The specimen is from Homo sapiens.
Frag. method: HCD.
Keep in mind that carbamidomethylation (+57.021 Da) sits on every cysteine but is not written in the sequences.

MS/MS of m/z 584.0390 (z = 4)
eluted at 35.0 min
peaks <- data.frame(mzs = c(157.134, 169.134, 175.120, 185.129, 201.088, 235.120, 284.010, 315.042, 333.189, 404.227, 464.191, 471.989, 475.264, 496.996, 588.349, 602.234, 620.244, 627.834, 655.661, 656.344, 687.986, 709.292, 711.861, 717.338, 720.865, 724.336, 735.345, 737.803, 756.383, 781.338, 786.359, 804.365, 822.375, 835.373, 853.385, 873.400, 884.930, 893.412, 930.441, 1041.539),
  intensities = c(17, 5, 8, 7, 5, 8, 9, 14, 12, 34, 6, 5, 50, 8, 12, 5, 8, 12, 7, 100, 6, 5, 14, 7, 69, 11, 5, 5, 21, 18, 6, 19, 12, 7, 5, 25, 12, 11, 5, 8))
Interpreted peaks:
m/z 175.120: y1
m/z 333.189: y3
m/z 404.227: y4
m/z 475.264: y5
m/z 588.349: y6
m/z 1041.539: y11
m/z 627.834: y13 2+
m/z 656.344: y14 2+
m/z 720.865: y15 2+
m/z 756.383: y16 2+
m/z 185.129: b2
m/z 735.345: b8
m/z 822.375: b9
m/z 893.412: b10
m/z 873.400: b19 2+
m/z 711.861: y15-H2O 2+
m/z 717.338: b8-H2O
m/z 804.365: b9-H2O
m/z 157.134: a2
m/z 201.088: AE internal
m/z 235.120: PH internal
m/z 464.191: PHGGN[Deamidated] internal
Peptide candidates:
1. ALPHGGN[Deamidated]SSAEGGRPGPSDIAASAR (prob. 99%)
Calculated mass: 2332.1156 Da; Precursor mass error: +4.8 ppm; Protein: Leucine-rich repeat and fibronectin type-III domain-containing protein 4 (LRFN4, Q6PJG9); Location: 370-394; Order taken from the database: A1-L2, P3-S8, G13-R14, P15-D19, S23-A24